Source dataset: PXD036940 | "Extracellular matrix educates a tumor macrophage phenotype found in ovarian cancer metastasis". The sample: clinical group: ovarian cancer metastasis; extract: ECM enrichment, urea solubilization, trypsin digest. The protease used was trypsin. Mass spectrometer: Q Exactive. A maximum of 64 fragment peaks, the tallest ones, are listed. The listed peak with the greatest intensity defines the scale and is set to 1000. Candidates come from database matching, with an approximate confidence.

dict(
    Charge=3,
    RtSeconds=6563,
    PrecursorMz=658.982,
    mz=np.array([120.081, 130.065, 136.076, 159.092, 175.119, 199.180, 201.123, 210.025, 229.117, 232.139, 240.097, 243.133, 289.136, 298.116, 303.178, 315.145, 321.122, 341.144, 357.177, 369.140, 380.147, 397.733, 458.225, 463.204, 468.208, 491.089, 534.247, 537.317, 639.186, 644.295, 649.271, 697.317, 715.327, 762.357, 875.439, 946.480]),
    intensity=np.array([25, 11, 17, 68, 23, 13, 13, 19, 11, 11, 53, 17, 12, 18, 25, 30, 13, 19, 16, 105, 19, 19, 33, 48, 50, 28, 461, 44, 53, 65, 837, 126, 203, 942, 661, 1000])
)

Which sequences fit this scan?
EQEVSAAWQALLDAC[+57.0215]AGR
Probability correct: 0.99
Other candidates: none in contention

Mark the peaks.
- y1, 175.119
- y2, 232.139
- y3, 303.178
- y4, 463.204
- y5, 534.247
- y6, 649.271
- y7, 762.357
- y8, 875.439
- y9, 946.480
- b6, 644.295
- b7, 715.327
- b2-H2O, 240.097
- b3-H2O, 369.140
- b4-H2O, 468.208
- b7-H2O, 697.317
- EV-CO internal, 201.123
- EV internal, 229.117
- WQ internal, 315.145
- QEV internal, 357.177
- immonium W, 159.092

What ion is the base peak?
mz=946.480; ion=y9; description=the last 9 residues (ALLDACAGR), charge 1+